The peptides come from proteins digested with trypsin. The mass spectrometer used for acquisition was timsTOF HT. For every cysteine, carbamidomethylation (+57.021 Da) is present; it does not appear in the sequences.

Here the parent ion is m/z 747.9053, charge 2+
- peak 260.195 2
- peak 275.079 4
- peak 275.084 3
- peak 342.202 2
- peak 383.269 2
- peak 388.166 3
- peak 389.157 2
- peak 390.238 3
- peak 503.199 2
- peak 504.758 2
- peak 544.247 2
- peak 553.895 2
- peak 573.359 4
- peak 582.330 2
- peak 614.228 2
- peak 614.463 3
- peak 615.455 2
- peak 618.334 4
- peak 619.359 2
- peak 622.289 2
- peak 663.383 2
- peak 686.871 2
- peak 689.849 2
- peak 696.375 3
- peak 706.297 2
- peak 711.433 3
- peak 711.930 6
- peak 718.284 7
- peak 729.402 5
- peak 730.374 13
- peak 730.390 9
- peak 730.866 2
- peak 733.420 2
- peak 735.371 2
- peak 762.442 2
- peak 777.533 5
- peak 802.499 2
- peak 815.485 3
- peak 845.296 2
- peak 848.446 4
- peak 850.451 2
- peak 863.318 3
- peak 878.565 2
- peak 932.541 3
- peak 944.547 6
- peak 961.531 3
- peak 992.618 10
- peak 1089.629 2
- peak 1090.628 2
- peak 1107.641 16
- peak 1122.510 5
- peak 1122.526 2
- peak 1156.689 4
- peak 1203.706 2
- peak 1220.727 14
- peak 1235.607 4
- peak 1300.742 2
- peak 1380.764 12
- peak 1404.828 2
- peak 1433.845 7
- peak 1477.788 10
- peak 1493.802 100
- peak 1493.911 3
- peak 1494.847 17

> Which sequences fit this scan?
NCIDNTYKLILK (0.99)

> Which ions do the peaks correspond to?
y2 (260.20); b2 (275.08); b3 (388.17); b4 (503.20); y5 (614.46); b6 (718.28); y6 (777.53); y7 (878.57); y8 (992.62); y9-H2O (1089.63); y9-NH3 (1090.63); y9 (1107.64); b9 (1122.53); y10-NH3 (1203.71); y10 (1220.73); b10 (1235.61); y11 (1380.76)

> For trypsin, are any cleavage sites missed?
Number missed: 1, directly after K8.